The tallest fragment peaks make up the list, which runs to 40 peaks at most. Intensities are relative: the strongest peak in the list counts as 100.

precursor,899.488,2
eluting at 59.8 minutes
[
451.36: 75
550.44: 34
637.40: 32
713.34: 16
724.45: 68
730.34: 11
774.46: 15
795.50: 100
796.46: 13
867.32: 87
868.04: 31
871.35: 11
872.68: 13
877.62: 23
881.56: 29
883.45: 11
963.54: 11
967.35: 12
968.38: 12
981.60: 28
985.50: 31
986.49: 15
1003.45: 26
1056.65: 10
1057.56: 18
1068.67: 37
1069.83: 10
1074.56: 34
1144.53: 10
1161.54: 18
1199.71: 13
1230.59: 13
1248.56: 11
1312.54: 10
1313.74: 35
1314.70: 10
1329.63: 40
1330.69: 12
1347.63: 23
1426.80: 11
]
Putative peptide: SGNIINMSSVASSVK[TMTpro] 99%
Modified residues: a TMTpro tag on K15
Share of listed intensity explained: 75%
Protein: Dehydrogenase/reductase SDR family member 6 (BDH2, Q9BUT1)
Residues: 125-139
Species: Homo sapiens
Peak identities:
795.50  y5
451.36  y1
724.45  y4
1329.63  b14-H2O
1068.67  y8
1313.74  y10
1074.56  b11
550.44  y2
637.40  y3
985.50  b10-H2O
981.60  y7
1003.45  b10
877.62  y6-NH3
1347.63  b14
1161.54  b12
1057.56  b11-NH3
713.34  b7-NH3
796.46  y5 iso1
1230.59  b13-H2O
1199.71  y9
1330.69  b14-H2O iso1
1248.56  b13
730.34  b7
1426.80  y11
963.54  y7-H2O
1069.83  y8 iso1
1144.53  b12-NH3
1314.70  y10 iso1

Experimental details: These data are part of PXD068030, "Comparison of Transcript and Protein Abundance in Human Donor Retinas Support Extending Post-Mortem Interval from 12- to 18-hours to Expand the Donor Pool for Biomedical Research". The sample was sourced from Homo sapiens. Experimental condition: material: retina (macular punch inferior to fovea); mixed in multiplex: post-mortem interval 12 h and 18 h, 7 donors; fraction: high pH fraction 26% acetonitrile. Protease for the digest: trypsin. Fragmentation was carried out by CID, with Orbitrap Eclipse as the instrument. Fragment masses are of low resolution, good to about 0.5 m/z.